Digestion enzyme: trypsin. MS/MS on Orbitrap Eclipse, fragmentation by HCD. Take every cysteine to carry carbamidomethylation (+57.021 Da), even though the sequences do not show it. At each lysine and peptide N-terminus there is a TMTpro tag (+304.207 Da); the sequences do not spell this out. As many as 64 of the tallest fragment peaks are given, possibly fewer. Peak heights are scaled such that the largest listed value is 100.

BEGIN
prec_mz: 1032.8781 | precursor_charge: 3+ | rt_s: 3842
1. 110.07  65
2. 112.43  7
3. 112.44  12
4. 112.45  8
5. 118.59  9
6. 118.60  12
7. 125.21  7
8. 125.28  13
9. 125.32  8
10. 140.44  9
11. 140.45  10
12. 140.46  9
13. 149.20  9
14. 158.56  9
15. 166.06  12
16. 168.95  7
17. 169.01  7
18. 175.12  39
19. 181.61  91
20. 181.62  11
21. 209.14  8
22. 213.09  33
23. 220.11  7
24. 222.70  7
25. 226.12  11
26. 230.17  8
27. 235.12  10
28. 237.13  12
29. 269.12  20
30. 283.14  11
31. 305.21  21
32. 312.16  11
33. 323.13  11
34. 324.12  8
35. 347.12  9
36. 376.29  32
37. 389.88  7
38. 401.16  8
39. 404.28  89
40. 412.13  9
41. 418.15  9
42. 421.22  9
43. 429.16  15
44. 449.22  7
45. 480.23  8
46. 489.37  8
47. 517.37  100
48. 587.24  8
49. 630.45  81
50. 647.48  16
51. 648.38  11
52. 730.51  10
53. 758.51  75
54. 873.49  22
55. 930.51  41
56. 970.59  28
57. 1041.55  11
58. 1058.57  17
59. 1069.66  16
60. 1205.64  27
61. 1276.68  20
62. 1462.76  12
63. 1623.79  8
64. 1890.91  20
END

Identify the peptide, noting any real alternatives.
VILQPDVHPGNCWAFQGPQGFAVVR
Estimated confidence: confident
Not ruled out: none found

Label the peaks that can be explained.
b2 (517.37) | b1 (404.28) | b3 (630.45) | b4 (758.51) | imm(H) (110.07) | y9 (930.51) | y1 (175.12) | PD internal (213.09) | a1 (376.29) | b6 (970.59) | y11 (1205.64) | y8 (873.49) | intact tag (305.21) | y12 (1276.68) | y17 (1890.91) | PGN internal (269.12) | y10 (1058.57) | b7 (1069.66) | PGNC internal (429.16) | y13 (1462.76) | VH internal (237.13) | y10-NH3 (1041.55) | y6 (648.38) | QGP internal (283.14) | QP internal (226.12) | PDV internal (312.16) | a4 (730.51) | HP internal (235.12) | CW internal (347.12) | CWA internal (418.15) | a2 (489.37) | VH-CO internal (209.14) | PDVH internal (449.22)

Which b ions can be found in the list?
b1, b2, b3, b4, b6 and b7.